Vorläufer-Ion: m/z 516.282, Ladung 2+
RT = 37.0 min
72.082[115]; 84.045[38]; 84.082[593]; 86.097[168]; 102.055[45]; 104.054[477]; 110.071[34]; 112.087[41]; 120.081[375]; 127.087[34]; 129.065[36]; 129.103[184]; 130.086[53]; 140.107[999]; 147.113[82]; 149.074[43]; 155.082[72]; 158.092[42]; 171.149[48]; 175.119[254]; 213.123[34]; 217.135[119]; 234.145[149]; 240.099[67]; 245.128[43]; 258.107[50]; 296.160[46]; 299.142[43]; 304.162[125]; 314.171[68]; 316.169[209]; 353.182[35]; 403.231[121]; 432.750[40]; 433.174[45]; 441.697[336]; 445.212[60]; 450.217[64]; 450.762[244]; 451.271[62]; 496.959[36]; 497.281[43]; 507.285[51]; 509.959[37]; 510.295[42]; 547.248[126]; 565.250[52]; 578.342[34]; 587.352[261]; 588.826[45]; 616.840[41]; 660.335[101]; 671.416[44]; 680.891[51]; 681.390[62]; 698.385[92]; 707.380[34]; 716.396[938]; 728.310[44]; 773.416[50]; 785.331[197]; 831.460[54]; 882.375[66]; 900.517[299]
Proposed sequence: MK[Propionyl]EK[Propionyl]VER [fairly confident, 90%]
Mods: propionylation on K2 and propionylation on K4
Formula: C44H78N12O14S
Theoretical neutral mass: 1030.5481 Da
Explained intensity: 40%
Backbone bonds with an ion: 6 of 6
Species: Homo sapiens
Observed mass: 1030.549 Da
Residues whose order the peaks leave open: none
Peak assignments:
72.08	Imm-V
84.05	Imm-E-H2O
102.06	Imm-E
104.05	Imm-M
112.09	Imm-R-NH3
158.09	y1-NH3
175.12	y1
299.14	b2-NH3
304.16	y2
316.17	b2
403.23	y3
445.21	b3
450.76	y6^2
587.35	y4
698.39	y5-H2O
716.40	y5
900.52	y6

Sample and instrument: Source organism: Homo sapiens. Conditions of this sample: strain: U2OS; material: cells (histone gel bands from total extract). Enzyme: trypsin. The spectra come from Q Exactive HF, and fragmentation was by HCD.